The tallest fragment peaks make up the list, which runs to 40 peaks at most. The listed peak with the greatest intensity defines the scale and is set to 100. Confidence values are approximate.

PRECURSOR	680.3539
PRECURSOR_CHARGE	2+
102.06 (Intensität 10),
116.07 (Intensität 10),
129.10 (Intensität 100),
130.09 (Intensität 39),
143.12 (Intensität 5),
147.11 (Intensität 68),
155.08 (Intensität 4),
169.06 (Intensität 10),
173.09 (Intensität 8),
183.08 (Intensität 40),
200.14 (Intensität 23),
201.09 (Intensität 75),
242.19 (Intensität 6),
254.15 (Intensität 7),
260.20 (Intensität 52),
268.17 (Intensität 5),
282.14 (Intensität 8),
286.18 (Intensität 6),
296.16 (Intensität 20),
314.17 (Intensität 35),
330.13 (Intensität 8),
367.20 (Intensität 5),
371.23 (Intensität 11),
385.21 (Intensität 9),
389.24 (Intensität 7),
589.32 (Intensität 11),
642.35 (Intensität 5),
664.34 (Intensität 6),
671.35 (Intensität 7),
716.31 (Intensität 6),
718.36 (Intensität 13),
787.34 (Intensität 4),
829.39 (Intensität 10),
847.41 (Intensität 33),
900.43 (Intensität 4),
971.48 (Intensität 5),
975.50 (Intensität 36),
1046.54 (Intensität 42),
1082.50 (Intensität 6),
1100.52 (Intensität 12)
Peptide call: E(+14.02)GIAKEEAEELK, 90%
Modifications: methylation on E1
Chemical formula: C58H98N14O23
Theoretical neutral mass: 1358.6929 Da
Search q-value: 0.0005
Protein's organism: Bacillus subtilis
Precursor neutral mass: 1358.693 Da
Fragment assignments:
102.06: E immonium
116.07: a1
129.10: y1-H2O
130.09: y1-NH3
147.11: y1
173.09: a2
183.08: b2-H2O
200.14: internal AK
201.09: b2
242.19: y2-H2O
260.20: y2
286.18: a3
296.16: b3-H2O
314.17: b3
330.13: internal EEA
367.20: b4-H2O
371.23: y3-H2O
385.21: b4
389.24: y3
589.32: y5
642.35: b6
671.35: p-H2O²⁺
718.36: y6
829.39: y7-H2O
847.41: y7
975.50: y8
1046.54: y9
1082.50: b10-H2O
1100.52: b10

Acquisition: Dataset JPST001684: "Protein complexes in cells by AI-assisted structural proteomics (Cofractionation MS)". organism=Bacillus subtilis subsp. subtilis str. 168. Digestion was done with trypsin. The measurements were made on Q Exactive.